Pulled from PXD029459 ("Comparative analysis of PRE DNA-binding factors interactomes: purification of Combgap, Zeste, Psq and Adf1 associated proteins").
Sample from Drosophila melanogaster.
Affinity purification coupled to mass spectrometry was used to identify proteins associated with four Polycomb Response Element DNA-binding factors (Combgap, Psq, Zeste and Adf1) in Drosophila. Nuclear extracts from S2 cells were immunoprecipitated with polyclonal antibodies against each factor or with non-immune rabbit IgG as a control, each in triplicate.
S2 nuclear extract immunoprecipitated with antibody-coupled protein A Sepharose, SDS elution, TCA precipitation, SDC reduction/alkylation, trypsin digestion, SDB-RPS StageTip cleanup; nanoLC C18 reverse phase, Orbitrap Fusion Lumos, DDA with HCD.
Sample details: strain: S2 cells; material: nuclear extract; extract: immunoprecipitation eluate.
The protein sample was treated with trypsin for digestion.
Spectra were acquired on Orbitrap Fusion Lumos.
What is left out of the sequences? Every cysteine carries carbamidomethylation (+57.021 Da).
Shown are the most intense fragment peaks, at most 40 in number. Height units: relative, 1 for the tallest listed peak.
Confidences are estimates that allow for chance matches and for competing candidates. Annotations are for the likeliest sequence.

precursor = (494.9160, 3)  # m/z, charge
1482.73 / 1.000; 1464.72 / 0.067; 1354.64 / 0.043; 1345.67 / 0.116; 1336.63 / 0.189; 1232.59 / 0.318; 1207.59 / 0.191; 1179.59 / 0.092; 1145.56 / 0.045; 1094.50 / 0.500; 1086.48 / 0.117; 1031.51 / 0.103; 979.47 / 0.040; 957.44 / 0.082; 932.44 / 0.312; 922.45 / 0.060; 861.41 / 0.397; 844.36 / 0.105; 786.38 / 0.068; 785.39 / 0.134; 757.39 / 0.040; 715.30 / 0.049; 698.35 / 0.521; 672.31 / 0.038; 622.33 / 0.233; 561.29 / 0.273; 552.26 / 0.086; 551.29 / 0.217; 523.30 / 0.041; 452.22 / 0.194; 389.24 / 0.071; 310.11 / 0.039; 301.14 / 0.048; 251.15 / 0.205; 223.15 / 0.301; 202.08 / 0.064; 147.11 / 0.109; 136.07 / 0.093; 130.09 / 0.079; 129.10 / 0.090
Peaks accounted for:
| m/z | ion |
|---|---|
| 1482.73 | parent |
| 698.35 | y6 |
| 1094.50 | b10 |
| 861.41 | y7 |
| 1232.59 | y11 |
| 932.44 | y8 |
| 223.15 | a2 |
| 561.29 | y5 |
| 622.33 | b6 |
| 551.29 | b5 |
| 251.15 | b2 |
| 452.22 | b4 |
| 1207.59 | b11 |
| 1336.63 | b12 |
| 785.39 | b7 |
| 1345.67 | y12 |
| 147.11 | y1 |
| 1031.51 | y9 |
| 136.07 | Y immonium |
| 1179.59 | a11 |
| 129.10 | y1-H2O |
| 130.09 | y1-NH3 |
| 389.24 | y3 |
| 202.08 | int(SN) |
| 922.45 | b8 |
| 1145.56 | y10 |
| 523.30 | a5 |
| 979.47 | b9 |
| 757.39 | a7 |
| 310.11 | int(HGD) |
Possible identities:
1. HISNVAYHGDLEK | 99%
Modified residues: none; Calculated monoisotopic mass: 1481.7263 Da; Precursor mass error: -0.1 ppm; Matched intensity: 90%; Bonds covered: 12 of 12; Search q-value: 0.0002; Organism: Drosophila melanogaster; Precursor neutral mass: 1481.726 Da; Order taken from the database: none